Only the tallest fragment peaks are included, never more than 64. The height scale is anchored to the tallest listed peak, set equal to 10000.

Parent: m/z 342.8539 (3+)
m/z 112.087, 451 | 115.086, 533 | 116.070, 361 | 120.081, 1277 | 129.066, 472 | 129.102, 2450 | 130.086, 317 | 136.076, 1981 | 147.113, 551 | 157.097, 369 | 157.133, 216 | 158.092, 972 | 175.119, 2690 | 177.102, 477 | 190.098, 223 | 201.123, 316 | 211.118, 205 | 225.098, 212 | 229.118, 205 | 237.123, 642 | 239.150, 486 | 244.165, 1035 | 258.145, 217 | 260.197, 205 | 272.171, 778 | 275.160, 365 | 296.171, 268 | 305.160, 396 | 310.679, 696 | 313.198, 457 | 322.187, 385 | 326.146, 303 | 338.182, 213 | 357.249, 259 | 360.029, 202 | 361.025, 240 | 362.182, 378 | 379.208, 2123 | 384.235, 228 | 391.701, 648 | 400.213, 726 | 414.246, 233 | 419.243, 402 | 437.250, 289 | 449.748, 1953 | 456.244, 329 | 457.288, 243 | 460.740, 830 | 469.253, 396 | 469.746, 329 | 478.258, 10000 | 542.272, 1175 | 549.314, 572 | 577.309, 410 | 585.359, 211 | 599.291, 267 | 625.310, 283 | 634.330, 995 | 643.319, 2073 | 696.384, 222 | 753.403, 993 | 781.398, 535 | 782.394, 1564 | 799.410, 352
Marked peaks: y1 175.119; y2 322.187; y3 379.208; y4 542.272; y5 643.319; y6 2+ 400.213; y7 2+ 449.748; y8 2+ 478.258; b2 129.066; b4 384.235; y1-NH3 158.092; y2-NH3 305.160; y3-NH3 362.182; y5-H2O 625.310; y6-NH3 782.394; y6-NH3 2+ 391.701; y8-H2O 2+ 469.253; y8-NH3 2+ 469.746; int GV-CO 129.102; int GV 157.097; int GVR 313.198; int GVRT 414.246; R-NH3 immonium 112.087; F immonium 120.081; Y immonium 136.076
Interpretation: AGVRTYGFR
Conf.: confident
Alternative assignments: none in contention
Modified residues: none
Elemental formula: C46H71N15O12
Theoretical neutral mass: 1025.5407 Da
Precursor mass error: -0.8 ppm
Share of listed intensity explained: 68%
Backbone bonds with an ion: 8 of 8
Protein: Versican core protein (VCAN, P13611)
Species: Homo sapiens

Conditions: The biological material was derived from Homo sapiens. Conditions of this sample: clinical group: histologically normal; time: adult; material: gallbladder; extract: basic reversed-phase peptide fractionation; method: basic reversed-phase fractionation, LTQ Orbitrap Elite; fraction: 03. The protease here was trypsin. Spectra were acquired by HCD fragmentation.